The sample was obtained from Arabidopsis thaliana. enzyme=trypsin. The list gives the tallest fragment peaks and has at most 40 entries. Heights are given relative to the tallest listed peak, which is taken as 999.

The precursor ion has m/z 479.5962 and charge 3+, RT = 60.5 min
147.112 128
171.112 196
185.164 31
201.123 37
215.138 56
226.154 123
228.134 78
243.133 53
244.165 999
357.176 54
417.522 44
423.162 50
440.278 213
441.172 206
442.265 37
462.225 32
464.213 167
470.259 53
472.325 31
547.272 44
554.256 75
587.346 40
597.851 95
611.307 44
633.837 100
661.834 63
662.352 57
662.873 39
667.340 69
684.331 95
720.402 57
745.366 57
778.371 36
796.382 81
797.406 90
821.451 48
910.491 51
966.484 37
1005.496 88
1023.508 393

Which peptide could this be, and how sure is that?
GLGGLELLHTSDPK (high, 99%)

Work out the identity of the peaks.
147.112 y1, 171.112 b2, 215.138 int LE-CO, 226.154 y2-H2O, 228.134 b3, 243.133 int LE, 244.165 y2, 357.176 int GGLE, 441.172 int HTSD, 547.272 y5, 633.837 y12++, 684.331 y6, 797.406 y7, 910.491 y8

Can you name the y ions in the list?
y1, y2, y5, y6, y7, y8 and y12.